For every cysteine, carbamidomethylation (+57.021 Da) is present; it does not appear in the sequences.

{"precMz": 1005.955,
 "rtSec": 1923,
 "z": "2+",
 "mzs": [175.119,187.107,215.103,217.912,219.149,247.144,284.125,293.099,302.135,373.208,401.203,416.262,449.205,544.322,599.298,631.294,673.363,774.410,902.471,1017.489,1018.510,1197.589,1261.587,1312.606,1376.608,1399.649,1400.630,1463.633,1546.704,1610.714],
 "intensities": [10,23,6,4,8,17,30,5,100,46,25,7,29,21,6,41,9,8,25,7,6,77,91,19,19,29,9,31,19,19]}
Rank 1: VSDVFSDPM(+15.99)DQTEQQLR - 0.99
Formula: C83H131N23O33S | Matched intensity: 97% | Bond coverage: 13 of 16 | From protein: Cyclic nucleotide-binding domain protein (MXAN_6249, Q1CYZ5) | Residues: 268-284 | Organism: Myxococcus xanthus | Residues the ladder does not order: V1-S2, P8-M9, Q15-L16
Peak annotations: 302.14 b3, 1261.59 y10, 1197.59 y10-CH4SO, 373.21 a4, 631.29 y10²⁺, 1463.63 y12, 284.13 b3-H2O, 449.21 internal-SDVF, 1399.65 y12-CH4SO, 401.20 b4, 902.47 y7, 187.11 b2, 544.32 y4, 1546.70 y13-CH4SO, 1312.61 y11-CH4SO, 1610.71 y13, 1376.61 y11, 247.14 internal-VF, 175.12 y1, 673.36 y5, 219.15 internal-VF-CO, 774.41 y6, 416.26 y3, 1017.49 y8, 215.10 internal-DV, 599.30 y10-CH4SO²⁺

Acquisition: The sample analysed here came from Myxococcus xanthus DK 1622. Sample details: strain: DK1622 derivative. The digesting enzyme was trypsin. Acquisition was done on Q Exactive.